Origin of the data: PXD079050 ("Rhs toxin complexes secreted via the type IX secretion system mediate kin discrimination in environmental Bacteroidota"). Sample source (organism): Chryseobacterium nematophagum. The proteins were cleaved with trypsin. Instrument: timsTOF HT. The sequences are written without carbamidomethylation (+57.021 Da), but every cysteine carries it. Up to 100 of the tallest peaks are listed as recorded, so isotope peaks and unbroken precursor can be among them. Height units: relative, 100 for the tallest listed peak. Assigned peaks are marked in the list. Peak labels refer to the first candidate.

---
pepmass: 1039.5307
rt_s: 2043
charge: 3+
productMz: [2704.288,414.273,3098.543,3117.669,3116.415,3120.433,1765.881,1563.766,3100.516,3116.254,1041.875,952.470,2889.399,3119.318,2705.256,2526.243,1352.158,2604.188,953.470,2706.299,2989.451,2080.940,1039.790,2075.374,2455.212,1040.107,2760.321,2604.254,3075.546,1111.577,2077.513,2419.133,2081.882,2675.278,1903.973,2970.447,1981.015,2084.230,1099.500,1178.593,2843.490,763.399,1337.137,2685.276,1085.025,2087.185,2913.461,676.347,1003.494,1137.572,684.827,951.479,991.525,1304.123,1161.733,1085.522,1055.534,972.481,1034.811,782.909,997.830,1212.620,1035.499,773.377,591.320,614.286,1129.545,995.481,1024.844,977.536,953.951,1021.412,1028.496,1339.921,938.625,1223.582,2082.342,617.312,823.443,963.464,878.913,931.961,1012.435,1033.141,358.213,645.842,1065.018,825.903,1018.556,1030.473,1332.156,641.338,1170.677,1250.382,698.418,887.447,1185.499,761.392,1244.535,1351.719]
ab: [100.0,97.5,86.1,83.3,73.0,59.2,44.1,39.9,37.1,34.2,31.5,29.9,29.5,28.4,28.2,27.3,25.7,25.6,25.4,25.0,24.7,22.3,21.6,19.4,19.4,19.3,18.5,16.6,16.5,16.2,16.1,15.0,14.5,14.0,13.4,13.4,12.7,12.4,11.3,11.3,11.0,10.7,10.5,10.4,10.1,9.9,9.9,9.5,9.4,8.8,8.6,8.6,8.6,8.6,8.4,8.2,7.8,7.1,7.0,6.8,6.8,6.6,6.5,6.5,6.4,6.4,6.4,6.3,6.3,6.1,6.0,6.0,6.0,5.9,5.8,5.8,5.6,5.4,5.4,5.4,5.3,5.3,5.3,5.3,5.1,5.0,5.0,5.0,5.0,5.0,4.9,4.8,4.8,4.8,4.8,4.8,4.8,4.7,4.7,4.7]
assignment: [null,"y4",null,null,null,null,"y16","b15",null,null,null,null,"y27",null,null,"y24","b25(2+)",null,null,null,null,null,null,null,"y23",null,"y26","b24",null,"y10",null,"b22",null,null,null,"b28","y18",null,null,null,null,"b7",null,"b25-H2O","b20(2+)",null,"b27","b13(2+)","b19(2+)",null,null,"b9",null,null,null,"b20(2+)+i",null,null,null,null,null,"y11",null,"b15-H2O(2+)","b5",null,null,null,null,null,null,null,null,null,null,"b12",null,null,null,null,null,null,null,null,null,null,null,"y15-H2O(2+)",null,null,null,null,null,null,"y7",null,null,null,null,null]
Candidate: KVESFATSTGQSKPDNNITYSYNAVPLGK [high]
Formula: C137H214N36O47 | Precursor mass error: +7.7 ppm | Matched intensity: 29% | Cleavages seen: 18 of 28 | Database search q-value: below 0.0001 | Protein: Uncharacterized protein (D1632_04400, A0A3M7LFU8) | Location: 460-488 | Taxon: Chryseobacterium nematophagum